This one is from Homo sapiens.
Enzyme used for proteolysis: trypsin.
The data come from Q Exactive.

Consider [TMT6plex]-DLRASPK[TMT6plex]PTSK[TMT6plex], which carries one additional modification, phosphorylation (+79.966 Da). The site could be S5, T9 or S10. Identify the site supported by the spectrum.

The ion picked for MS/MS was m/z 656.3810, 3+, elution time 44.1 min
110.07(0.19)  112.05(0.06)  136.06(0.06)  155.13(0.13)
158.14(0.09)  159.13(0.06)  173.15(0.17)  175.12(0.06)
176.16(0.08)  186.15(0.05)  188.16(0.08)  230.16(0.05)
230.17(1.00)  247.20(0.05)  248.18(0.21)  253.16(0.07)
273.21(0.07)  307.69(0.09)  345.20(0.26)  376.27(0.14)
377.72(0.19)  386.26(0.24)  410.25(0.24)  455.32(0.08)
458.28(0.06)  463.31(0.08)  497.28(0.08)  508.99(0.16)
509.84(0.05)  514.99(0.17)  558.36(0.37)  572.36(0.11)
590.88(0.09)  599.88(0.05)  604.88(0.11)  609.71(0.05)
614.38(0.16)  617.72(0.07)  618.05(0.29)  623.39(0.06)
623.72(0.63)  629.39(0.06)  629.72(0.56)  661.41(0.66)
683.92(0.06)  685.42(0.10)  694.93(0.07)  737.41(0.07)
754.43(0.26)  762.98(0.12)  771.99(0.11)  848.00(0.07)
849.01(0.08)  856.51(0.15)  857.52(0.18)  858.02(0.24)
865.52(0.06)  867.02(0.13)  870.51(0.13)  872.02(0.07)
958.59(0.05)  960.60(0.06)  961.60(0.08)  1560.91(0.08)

The assignment to S5 agrees with y5++ at 509.84, y6++ at 558.36 and y4 at 661.41, while the assignment to T9 does not. y2 at 463.31, y6++ at 558.36 and y4 at 661.41 can be explained by S5 but not by S10. The residue carrying it is S5: [TMT6plex]-DLRAS[Phospho]PK[TMT6plex]PTSK[TMT6plex].

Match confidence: almost certain
Ion assignments: 230.17 (whole tag) | 661.41 (y4) | 623.72 (parent-H3PO4+++) | 558.36 (y6++) | 754.43 (b5-H3PO4) | 345.20 (b1) | 377.72 (b5-H3PO4++) | 614.38 (b3) | 376.27 (y1) | 762.98 (y10-H3PO4++) | 604.88 (b7-H3PO4++) | 685.42 (b4) | 307.69 (b3++) | 463.31 (y2) | 458.28 (b2) | 509.84 (y5++)